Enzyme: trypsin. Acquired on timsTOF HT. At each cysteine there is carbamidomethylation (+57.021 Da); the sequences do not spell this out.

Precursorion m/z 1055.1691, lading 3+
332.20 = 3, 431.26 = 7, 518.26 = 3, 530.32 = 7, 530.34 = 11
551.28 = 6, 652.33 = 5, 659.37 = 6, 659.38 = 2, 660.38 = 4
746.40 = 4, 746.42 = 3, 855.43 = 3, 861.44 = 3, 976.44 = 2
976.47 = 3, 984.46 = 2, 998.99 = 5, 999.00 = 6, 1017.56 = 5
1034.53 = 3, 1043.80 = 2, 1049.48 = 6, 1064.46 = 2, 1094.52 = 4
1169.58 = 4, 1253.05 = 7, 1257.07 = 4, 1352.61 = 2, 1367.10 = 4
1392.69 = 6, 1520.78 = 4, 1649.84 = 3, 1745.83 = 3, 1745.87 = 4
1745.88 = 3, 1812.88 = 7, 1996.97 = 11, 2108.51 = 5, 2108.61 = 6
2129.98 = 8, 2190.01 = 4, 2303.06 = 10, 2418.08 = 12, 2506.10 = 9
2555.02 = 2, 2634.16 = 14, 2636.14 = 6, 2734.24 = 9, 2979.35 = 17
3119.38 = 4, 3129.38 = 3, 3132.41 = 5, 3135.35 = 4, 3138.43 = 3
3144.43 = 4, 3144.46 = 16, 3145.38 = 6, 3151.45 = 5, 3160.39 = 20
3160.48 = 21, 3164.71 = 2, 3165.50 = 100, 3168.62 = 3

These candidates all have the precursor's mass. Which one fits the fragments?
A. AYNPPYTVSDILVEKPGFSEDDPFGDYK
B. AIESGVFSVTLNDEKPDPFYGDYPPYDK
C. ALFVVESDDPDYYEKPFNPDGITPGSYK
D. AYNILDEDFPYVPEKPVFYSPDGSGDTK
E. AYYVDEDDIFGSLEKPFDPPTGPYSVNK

Candidate C.

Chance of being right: 99%
Identified fragments: 332.20 is b(3), 431.26 is b(4), 518.26 is int. YEKP, 530.34 is b(5), 551.28 is y(5), 652.33 is y(6), 659.38 is b(6), 746.42 is b(7), 861.44 is b(8), 976.47 is b(9), 1034.53 is y(10), 1049.48 is precursor-NH3+++, 1094.52 is y(19)++, 1253.05 is y(22)++, 1367.10 is y(24)++, 1392.69 is y(13), 1520.78 is y(14), 1649.84 is y(15), 1812.88 is y(16), 2129.98 is b(18), 2303.06 is y(20), 2418.08 is y(21), 2634.16 is y(23), 2979.35 is y(26)